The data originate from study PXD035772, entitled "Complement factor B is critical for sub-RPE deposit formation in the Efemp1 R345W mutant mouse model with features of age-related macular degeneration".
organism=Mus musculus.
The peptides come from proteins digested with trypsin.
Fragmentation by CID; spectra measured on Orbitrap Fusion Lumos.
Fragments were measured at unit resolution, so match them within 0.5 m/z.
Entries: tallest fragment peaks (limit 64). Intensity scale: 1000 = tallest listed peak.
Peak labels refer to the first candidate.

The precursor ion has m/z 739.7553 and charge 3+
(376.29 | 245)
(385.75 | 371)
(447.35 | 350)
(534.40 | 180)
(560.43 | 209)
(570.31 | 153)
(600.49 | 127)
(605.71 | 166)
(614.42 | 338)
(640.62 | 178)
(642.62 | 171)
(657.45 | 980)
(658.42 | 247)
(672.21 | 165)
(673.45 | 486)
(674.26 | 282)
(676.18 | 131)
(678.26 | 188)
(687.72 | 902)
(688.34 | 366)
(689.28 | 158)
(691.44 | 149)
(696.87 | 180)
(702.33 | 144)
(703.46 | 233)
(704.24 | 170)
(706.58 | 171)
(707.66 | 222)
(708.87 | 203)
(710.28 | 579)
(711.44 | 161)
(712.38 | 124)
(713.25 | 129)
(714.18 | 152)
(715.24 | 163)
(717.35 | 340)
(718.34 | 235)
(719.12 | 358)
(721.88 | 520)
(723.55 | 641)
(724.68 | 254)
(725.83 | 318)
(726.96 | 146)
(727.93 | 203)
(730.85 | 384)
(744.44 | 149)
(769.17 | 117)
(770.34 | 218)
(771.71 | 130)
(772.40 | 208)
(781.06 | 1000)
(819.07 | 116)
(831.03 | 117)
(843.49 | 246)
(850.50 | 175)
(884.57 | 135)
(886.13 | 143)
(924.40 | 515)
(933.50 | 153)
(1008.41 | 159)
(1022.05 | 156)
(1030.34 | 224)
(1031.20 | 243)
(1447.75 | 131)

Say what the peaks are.
  376.29 y1
  447.35 y2
  560.43 y3
  657.45 y4
  744.44 y5
  843.49 y6
  640.62 y9(2+)
  1447.75 y11
  770.34 b5
  385.75 b5(2+)
  534.40 b8(2+)
  614.42 b9(2+)
  687.72 b10(2+)
  781.06 b12(2+)
  886.13 b14(2+)
  570.31 a3
  658.42 y4 13C

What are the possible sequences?
* [+229.1629]-LVRGDAPEC[+57.0215]FVSPLAK[+229.1629]: almost certain

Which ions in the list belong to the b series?
b5, b8, b9, b10, b12 and b14.

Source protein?
Monofunctional C1-tetrahydrofolate synthase, mitochondrial (Mthfd1l, Q3V3R1), residues 189 to 204.